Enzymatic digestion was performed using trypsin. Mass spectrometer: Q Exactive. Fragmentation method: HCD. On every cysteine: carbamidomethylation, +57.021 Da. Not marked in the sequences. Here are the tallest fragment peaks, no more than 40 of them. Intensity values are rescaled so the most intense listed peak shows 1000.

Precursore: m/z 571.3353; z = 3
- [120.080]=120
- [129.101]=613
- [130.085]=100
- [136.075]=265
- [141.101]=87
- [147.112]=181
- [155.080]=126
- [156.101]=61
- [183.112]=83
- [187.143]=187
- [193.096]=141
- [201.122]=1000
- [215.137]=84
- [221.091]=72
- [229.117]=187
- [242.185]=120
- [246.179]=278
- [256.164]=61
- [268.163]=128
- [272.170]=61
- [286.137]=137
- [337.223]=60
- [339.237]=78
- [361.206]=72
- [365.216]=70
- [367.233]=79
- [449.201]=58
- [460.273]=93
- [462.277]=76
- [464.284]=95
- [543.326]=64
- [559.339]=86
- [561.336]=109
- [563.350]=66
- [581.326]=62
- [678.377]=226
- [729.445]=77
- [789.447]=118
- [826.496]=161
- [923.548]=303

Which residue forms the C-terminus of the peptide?
Residue: lysine (K).

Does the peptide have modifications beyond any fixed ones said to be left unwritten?
No, none.

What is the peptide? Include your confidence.
DLGYLKVPPGLVVDVK, probability 99%

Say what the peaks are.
{"201.12": "a2", "129.10": "y1-H2O", "923.55": "y9", "246.18": "y2", "136.08": "imm(Y)", "229.12": "b2", "147.11": "y1", "826.50": "y8", "193.10": "internal GY-CO", "286.14": "b3", "268.16": "internal PGL", "155.08": "internal PG", "242.19": "internal LK", "789.45": "b7", "130.09": "y1-NH3", "464.28": "internal PPGLV", "460.27": "y4", "559.34": "y5", "367.23": "internal PGLV", "729.45": "y7", "462.28": "y9++", "221.09": "internal GY", "361.21": "y3", "365.22": "internal PPGL", "563.35": "internal PPGLVV", "581.33": "internal PGLVVD", "449.20": "b4"}